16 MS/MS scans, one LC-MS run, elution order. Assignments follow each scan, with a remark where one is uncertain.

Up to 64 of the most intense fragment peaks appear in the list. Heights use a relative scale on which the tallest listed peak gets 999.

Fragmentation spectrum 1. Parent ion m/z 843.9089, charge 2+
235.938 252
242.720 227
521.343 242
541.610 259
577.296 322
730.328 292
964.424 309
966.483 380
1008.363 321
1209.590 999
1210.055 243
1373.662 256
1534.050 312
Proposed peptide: ISNYGWDQSDKFVK
How sure: fairly high, 90%
Also possible: n/a
Molecular formula: C77H111N19O24
Cleavages seen: 4 of 13
Protein: Calcyclin-binding protein (Cacybp, Q9CXW3)
Precursor neutral mass: 1685.803 Da
Peak assignments:
521.343,y4
964.424,b8
966.483,y8
1209.590,y10

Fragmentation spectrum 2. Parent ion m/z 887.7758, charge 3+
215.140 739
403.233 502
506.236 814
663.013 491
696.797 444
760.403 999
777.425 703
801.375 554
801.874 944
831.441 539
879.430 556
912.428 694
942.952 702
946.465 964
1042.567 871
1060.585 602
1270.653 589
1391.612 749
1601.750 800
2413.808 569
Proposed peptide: EIGNLLHPSVPISNDEDADNKVER
How sure: fairly high, 90%
Also possible: n/a
Molecular formula: C112H181N33O42
Cleavages seen: 7 of 23
Protein: Serine--tRNA ligase, cytoplasmic (Sars1, P26638)
Precursor neutral mass: 2660.306 Da
Peak assignments:
215.140,a2
403.233,y3
760.403,y6
777.425,b7
801.375,y14++
801.874,y14++ isotope
831.441,y7
942.952,y17++
946.465,y8
1042.567,b10-H2O
1060.585,b10
1391.612,y12
1601.750,y14

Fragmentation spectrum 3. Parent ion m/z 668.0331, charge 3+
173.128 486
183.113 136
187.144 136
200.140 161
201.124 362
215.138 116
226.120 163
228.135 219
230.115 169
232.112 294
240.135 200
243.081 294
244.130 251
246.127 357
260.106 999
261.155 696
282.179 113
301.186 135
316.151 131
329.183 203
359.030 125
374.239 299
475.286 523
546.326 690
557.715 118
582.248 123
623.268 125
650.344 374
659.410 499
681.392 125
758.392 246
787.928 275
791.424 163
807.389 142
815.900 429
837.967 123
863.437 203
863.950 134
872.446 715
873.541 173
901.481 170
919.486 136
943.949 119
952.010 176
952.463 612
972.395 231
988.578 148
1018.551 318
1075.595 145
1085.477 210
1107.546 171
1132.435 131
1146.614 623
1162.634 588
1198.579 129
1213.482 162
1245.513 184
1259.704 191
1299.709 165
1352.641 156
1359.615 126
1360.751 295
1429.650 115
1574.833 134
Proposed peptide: VTGAVDVTLGAVQNSVDKTK
How sure: high, 99%
Also possible: n/a
Molecular formula: C85H148N24O31
Cleavages seen: 10 of 19
Protein: Perilipin-3 (Plin3, Q9DBG5)
Precursor neutral mass: 2001.077 Da
Peak assignments:
173.128,a2
183.113,b2-H2O
201.124,b2
228.135,internal GAV
230.115,internal TGA
240.135,b3-H2O
301.186,a4
316.151,internal DVT
329.183,b4
787.928,y15++
791.424,y7
901.481,y18++
919.486,y8
952.010,y19++
1018.551,y9
1146.614,y11
1259.704,y12
1360.751,y13
1574.833,y15

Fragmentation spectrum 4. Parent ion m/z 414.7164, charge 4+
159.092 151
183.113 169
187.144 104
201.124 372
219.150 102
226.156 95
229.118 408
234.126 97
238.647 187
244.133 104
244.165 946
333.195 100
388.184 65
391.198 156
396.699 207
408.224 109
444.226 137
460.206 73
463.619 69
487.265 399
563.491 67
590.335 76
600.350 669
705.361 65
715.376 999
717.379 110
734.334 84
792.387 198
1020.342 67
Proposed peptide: KDFINFVSDKEWK
How sure: high, 99%
Also possible: n/a
Molecular formula: C78H114N18O22
Cleavages seen: 6 of 12
Protein: Thioredoxin-related transmembrane protein 1 (Tmx1, Q8VBT0)
Precursor neutral mass: 1654.836 Da
Peak assignments:
159.092,Imm-W
244.133,b2
333.195,y2
388.184,y6-NH3++
391.198,b3
396.699,y6++
444.226,y3-H2O
487.265,b4-NH3
590.335,y4
705.361,y5
792.387,y6

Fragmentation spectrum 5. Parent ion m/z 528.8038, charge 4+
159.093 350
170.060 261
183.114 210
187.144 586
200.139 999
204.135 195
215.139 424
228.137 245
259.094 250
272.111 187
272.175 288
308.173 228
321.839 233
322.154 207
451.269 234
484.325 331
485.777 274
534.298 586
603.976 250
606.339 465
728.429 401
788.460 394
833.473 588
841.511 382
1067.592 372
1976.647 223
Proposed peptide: AVHLANLNLVPHSVAASVTAK
How sure: fairly high, 90%
Also possible: n/a
Molecular formula: C94H158N28O27
Cleavages seen: 5 of 20
Precursor neutral mass: 2111.186 Da
Peak assignments:
200.139,y2-H2O
308.173,b3
322.154,internal PHS
485.777,y10++
534.298,y11++
606.339,b6
728.429,y8-H2O
833.473,b8
1067.592,y11

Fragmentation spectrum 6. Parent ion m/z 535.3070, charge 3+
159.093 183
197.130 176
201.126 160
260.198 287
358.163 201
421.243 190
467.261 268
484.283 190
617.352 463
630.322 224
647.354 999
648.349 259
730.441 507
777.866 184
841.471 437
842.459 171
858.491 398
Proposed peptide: KQLNYVQLEIDIK
How sure: high, 99%
Also possible: n/a
Molecular formula: C73H122N18O22
Cleavages seen: 6 of 12
Protein: Twinfilin-1 (Twf1, Q91YR1)
Precursor neutral mass: 1602.899 Da
Peak assignments:
260.198,y2
358.163,internal EID
421.243,y7-NH3++
467.261,b4-NH3
484.283,b4
617.352,y5
630.322,b5-NH3
647.354,b5
730.441,y6
841.471,y7-NH3
858.491,y7

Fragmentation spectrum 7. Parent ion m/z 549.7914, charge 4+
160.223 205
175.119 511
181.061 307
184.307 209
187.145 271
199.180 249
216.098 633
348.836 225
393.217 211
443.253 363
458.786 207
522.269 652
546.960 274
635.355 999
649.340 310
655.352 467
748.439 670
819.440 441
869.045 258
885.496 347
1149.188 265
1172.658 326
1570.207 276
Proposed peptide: SQETISQLHSTVHLIEFAR
How sure: high, 99%
Also possible: n/a
Molecular formula: C96H154N28O31
Cleavages seen: 10 of 18
Protein: Perilipin-2 (Plin2, P43883)
Precursor neutral mass: 2195.136 Da
Peak assignments:
175.119,y1
216.098,b2
393.217,y3
443.253,y7++
522.269,y4
635.355,y5
655.352,y11++
748.439,y6
819.440,y14++
885.496,y7
1172.658,y10

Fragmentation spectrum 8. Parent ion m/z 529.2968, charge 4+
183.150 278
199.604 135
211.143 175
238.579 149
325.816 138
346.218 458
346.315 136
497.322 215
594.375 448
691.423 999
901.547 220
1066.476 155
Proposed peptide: SDPKLPEDAIFPLPPPRPK
How sure: low, 60%
Also possible: n/a
Precursor neutral mass: 2113.158 Da
Peak assignments:
183.150,internal LP-CO
211.143,internal LP
346.218,y6++
497.322,y4
594.375,y5
691.423,y6

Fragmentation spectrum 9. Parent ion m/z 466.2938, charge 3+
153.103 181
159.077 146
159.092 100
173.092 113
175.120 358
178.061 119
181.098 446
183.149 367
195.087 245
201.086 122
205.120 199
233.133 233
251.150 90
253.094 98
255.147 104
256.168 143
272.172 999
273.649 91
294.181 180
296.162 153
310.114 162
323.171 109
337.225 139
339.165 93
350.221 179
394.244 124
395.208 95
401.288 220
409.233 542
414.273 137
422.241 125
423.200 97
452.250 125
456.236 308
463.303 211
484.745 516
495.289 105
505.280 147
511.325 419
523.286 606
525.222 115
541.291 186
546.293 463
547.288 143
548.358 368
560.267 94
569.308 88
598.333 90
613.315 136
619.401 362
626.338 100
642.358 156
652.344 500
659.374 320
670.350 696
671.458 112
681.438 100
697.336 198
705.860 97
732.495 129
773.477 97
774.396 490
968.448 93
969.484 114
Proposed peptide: LVHIPGVGLPGPIK
How sure: fairly high, 90%
Also possible: n/a
Molecular formula: C67H113N17O15
Cleavages seen: 6 of 13
Protein: Serine/threonine-protein kinase 11-interacting protein (Stk11ip, Q3TAA7)
Precursor neutral mass: 1395.860 Da
Peak assignments:
256.168,y5++
350.221,b3
414.273,y4
463.303,b4
511.325,y5
681.438,y7
773.477,b8

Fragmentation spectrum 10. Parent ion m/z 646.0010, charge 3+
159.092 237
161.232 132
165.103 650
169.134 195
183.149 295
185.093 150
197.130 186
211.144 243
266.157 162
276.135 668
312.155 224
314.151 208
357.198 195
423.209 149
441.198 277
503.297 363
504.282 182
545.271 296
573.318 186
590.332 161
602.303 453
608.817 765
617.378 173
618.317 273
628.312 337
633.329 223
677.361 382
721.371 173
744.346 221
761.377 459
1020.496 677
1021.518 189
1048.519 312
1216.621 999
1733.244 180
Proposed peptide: FQFSPLPVDEVSSPMKK
How sure: fairly high, 90%
Also possible: n/a
Molecular formula: C89H138N20O26S
Cleavages seen: 7 of 16
Protein: Toll-like receptor 2 (Tlr2, Q9QUN7)
Precursor neutral mass: 1934.981 Da
Peak assignments:
276.135,b2
312.155,internal PVD
423.209,b3
441.198,internal PVDE
503.297,y4
573.318,y5-NH3
590.332,y5
608.817,y11++
677.361,y6
1020.496,y9
1216.621,y11

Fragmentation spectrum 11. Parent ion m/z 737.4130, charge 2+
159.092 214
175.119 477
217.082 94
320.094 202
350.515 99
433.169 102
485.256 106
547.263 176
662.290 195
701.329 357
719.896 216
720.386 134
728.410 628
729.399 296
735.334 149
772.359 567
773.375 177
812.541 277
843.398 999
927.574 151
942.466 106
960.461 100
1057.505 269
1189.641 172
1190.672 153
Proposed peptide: QRFDDNLAILLR
How sure: fairly high, 90%
Also possible: n/a
Molecular formula: C65H108N20O19
Cleavages seen: 5 of 11
Protein: Three-prime repair exonuclease 1 (Trex1, Q91XB0)
Precursor neutral mass: 1472.811 Da
Peak assignments:
175.119,y1
547.263,b4
662.290,b5
728.410,precursor-H2O++
812.541,y7
927.574,y8
960.461,b8
1189.641,y10
Probable second peptide in the scan: AGYTDQVVIGM[Oxidation]DVAASEFYR [z=3] - y5 701.329, b7 735.334, y6 772.359, y7 843.398, y8 942.466

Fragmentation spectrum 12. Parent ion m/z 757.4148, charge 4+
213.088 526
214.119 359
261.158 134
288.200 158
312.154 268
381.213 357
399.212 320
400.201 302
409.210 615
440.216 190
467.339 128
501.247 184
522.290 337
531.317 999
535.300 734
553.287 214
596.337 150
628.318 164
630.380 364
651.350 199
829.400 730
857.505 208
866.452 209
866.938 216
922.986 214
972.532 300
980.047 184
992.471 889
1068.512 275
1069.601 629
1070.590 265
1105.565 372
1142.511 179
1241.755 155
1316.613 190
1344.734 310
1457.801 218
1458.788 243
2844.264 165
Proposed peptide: VNWTPEVNKEHLVQGLLPDVQVPTSVK
How sure: fairly high, 90%
Also possible: n/a
Molecular formula: C137H220N36O41
Cleavages seen: 11 of 26
Protein: Structural maintenance of chromosomes flexible hinge domain-containing protein 1 (Smchd1, Q6P5D8)
Precursor neutral mass: 3025.630 Da
Peak assignments:
214.119,b2
312.154,internal PDV
400.201,b3
440.216,internal PEVN
501.247,b4
531.317,y5
535.300,y10++
630.380,y6
857.505,y8
866.452,b15++
922.986,b16++
972.532,y9
980.047,y18++
1069.601,y10
1316.613,b11-H2O

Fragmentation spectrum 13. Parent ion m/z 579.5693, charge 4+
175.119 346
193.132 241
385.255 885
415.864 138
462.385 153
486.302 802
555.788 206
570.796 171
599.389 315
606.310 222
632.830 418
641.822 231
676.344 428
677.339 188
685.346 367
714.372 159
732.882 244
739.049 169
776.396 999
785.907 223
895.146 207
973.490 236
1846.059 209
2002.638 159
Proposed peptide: LGAAERDFIHTASLSFLTPLR
How sure: fairly high, 90%
Also possible: n/a
Molecular formula: C105H167N29O30
Cleavages seen: 8 of 20
Protein: Endophilin-B2 (Sh3glb2, Q8R3V5)
Precursor neutral mass: 2314.248 Da
Peak assignments:
175.119,y1
193.132,y3++
385.255,y3
486.302,y4
555.788,b10++
599.389,y5
606.310,b11++
632.830,b12-H2O++
641.822,b12++
676.344,b13-H2O++
685.346,b13++
714.372,b20+++
732.882,b14-H2O++
776.396,b15-H2O++

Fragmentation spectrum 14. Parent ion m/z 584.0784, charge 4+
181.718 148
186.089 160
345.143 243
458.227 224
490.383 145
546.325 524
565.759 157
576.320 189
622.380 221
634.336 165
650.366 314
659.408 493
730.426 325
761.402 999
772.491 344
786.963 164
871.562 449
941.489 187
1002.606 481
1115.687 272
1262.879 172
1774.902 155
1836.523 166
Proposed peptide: KFVGGSGQISEQIMVLLGDKVK
How sure: fairly high, 90%
Also possible: n/a
Molecular formula: C104H177N27O31S
Cleavages seen: 10 of 21
Protein: Amine oxidase [flavin-containing] A (Maoa, Q64133)
Precursor neutral mass: 2332.284 Da
Peak assignments:
186.089,internal GQ
345.143,internal SEQ
458.227,internal QISE
546.325,y5
576.320,b6
622.380,y11++
659.408,y6
730.426,y13++
761.402,b8
772.491,y7
786.963,y14++
871.562,y8
1002.606,y9
1115.687,y10

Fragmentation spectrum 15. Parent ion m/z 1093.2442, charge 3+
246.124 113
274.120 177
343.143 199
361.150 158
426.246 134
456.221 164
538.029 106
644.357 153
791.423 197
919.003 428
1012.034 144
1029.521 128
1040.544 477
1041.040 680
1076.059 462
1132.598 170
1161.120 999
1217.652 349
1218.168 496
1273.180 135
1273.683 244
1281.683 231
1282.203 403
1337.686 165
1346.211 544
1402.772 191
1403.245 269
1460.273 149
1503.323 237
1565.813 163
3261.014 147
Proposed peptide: SWSLLEQLGLAGADLAAPGVQQQLELERER
How sure: fairly high, 90%
Also possible: n/a
Molecular formula: C143H233N41O47
Cleavages seen: 13 of 29
Protein: Serine/threonine-protein kinase N1 (Pkn1, P70268)
Precursor neutral mass: 3276.711 Da
Peak assignments:
246.124,a2
274.120,b2
343.143,b3-H2O
361.150,b3
456.221,b4-H2O
791.423,y13++
919.003,y16++
1012.034,y18++
1040.544,y19++
1041.040,y19++ isotope
1076.059,y20++
1132.598,y21++
1161.120,y22++
1217.652,y23++
1273.180,y24-NH3++
1273.683,y24-NH3++ isotope
1281.683,y24++
1337.686,y25-NH3++
1346.211,y25++
1402.772,y26++

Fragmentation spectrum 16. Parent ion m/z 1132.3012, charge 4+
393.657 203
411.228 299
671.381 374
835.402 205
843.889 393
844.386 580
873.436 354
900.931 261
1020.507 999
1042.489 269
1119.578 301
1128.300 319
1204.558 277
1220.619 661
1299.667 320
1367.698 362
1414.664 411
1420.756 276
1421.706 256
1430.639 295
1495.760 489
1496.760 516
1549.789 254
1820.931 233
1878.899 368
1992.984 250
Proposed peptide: HFGYTSYSVSNSVKEIMAEIYKNGPVEGAFTVFSDFLTYK
How sure: fairly high, 90%
Also possible: n/a
Molecular formula: C210H305N47O63S
Cleavages seen: 11 of 39
Protein: Cathepsin B (Ctsb, P10605)
Precursor neutral mass: 4525.176 Da
Peak assignments:
411.228,y3
671.381,y5
843.889,b15++
844.386,b15++ isotope
873.436,y7
1020.507,y8
1042.489,b9
1119.578,y9
1220.619,y10
1367.698,y11
1421.706,y12-NH3
1495.760,y13
1496.760,y13 isotope
1820.931,y16
1992.984,b36-H2O++

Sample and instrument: The origin of the sample is Mus musculus. Peptides were produced with trypsin as the protease. Tandem mass spectra were obtained on Orbitrap Exploris 480 by means of HCD fragmentation.